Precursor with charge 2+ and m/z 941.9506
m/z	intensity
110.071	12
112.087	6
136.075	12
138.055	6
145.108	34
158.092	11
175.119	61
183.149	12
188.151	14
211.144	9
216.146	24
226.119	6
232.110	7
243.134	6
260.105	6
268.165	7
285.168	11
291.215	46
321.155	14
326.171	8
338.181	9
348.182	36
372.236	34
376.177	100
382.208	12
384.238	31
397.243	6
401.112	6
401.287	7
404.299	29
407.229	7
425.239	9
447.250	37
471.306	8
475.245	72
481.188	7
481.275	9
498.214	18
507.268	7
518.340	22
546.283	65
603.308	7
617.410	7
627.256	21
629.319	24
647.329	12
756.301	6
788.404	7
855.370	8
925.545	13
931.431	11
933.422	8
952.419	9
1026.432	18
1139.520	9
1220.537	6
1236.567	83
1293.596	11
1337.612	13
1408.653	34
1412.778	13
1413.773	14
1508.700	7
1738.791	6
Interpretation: (itraq4)-AC(cam)VATPLGNVEEC(cam)YR
Confidence: 99%
Runners-up: none close
Formula: C76[13C]3H127N22[15N]O26S2
Precursor error: +1.7 ppm
Bonds covered: 13 of 14
Protein: Cilia- and flagella-associated protein 119 (Cfap119, Q6NZQ0)
Order taken from the database: G8-N9
Fragment assignments: {"112.087": "imm(R-NH3)", "136.075": "imm(Y)", "145.108": "intact tag", "158.092": "y1-NH3", "175.119": "y1", "183.149": "int. PL-CO", "188.151": "a1", "211.144": "int. PL", "216.146": "b1", "232.110": "int. C(cam)V-CO", "260.105": "int. C(cam)V", "268.165": "int. PLG", "321.155": "y2-NH3", "338.181": "y2", "348.182": "a2", "376.177": "b2", "382.208": "int. PLGN", "447.250": "a3", "475.245": "b3", "481.188": "y3-NH3", "481.275": "int. PLGNV", "498.214": "y3", "546.283": "b4", "627.256": "y4", "629.319": "b5-H2O", "647.329": "b5", "756.301": "y5", "855.370": "y6", "1026.432": "y8", "1139.520": "y9", "1236.567": "y10", "1337.612": "y11", "1408.653": "y12"}

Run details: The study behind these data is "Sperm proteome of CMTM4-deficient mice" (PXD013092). The origin of the sample is Mus musculus. Protein cleavage by trypsin. Which instrument? Q Exactive.